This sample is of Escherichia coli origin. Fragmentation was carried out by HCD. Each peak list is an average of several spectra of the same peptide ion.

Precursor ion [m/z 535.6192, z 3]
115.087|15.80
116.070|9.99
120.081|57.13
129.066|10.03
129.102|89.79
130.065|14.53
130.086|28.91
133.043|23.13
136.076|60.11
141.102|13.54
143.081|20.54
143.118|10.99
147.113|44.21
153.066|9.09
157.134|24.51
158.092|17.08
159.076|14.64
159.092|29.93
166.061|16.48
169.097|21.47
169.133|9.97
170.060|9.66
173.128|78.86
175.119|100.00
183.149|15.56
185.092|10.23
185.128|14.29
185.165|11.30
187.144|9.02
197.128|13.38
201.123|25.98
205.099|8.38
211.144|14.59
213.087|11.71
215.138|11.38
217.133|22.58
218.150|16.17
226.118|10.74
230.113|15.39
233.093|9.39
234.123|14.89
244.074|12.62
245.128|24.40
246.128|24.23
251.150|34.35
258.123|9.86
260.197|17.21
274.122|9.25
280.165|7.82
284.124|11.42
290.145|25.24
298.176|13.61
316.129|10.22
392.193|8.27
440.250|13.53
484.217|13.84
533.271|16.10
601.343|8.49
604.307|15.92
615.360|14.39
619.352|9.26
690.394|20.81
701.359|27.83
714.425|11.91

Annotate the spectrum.
mz,ion
129.102,y1-H2O
130.086,y1-NH3
147.113,y1
159.092,Imm-W
201.123,y2-NH3
218.150,y2
230.113,internal SAA
251.150,b2
280.165,internal PLS-H2O
284.124,internal DPA
298.176,internal PLS
440.250,internal PLSAA
484.217,internal PAWE
533.271,y4
601.343,b6-H2O
604.307,y5
619.352,b6
690.394,b7
701.359,y6

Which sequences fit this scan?
IHPLSAAVDPAWEAK (prob. 99%)

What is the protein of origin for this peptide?
Respiratory nitrate reductase 1 alpha chain (narG, P09152), residues 807 to 821.

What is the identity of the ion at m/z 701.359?
At m/z 701.359: y6, corresponding to the last 6 residues (PAWEAK), charge 1+.